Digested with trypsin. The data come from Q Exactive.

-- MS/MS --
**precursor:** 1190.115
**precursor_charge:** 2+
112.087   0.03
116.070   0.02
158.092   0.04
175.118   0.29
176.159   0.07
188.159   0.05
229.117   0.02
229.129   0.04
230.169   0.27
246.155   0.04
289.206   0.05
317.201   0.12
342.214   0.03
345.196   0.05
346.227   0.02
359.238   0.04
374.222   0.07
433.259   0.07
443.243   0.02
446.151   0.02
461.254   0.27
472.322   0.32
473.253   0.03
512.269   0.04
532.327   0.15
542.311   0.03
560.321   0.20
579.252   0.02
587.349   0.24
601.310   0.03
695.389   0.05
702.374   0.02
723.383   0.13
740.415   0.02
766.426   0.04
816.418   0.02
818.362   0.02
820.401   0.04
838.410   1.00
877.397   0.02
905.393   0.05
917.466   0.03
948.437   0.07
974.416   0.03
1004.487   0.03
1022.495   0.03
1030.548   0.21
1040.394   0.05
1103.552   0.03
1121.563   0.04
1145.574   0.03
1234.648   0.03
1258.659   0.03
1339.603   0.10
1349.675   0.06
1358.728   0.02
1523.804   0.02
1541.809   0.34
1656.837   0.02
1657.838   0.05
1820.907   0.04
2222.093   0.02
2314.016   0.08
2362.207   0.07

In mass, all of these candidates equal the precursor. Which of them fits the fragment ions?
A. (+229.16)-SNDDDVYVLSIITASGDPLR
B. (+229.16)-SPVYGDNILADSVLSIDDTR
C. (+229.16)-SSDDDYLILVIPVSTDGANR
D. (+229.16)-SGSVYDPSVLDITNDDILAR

D, (+229.16)-SGSVYDPSVLDITNDDILAR. A count of matched b and y ions gives 4 for A, 2 for B, 2 for C and 23 for D.

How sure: 99%
Fragment ions: 838.41 [b6] | 1541.81 [y14] | 472.32 [y4] | 175.12 [y1] | 230.17 [cleaved tag] | 461.25 [b3] | 587.35 [y5] | 1030.55 [y9] | 560.32 [b4] | 532.33 [a4] | 723.38 [b5] | 317.20 [b1] | 374.22 [b2] | 433.26 [a3] | 1349.68 [b11] | 289.21 [a1] | 695.39 [a5] | 359.24 [y3] | 512.27 [PSVLD internal] | 1121.56 [b9] | 229.13 [y2-17] | 158.09 [y1-17] | 820.40 [b6-18] | 246.16 [y2] | 1258.66 [y11] | 917.47 [y8] | 1103.55 [b9-18] | 1145.57 [y10] | 112.09 [immonium R-17] | 342.21 [y3-17] | 1022.50 [b8] | 1234.65 [b10] | 1004.49 [b8-18] | 542.31 [b4-18] | 702.37 [y6] | 229.12 [LD internal] | 816.42 [y7] | 446.15 [TNDD internal] | 443.24 [b3-18] | 346.23 [a2] | 1523.80 [y14-18] | 1656.84 [y15]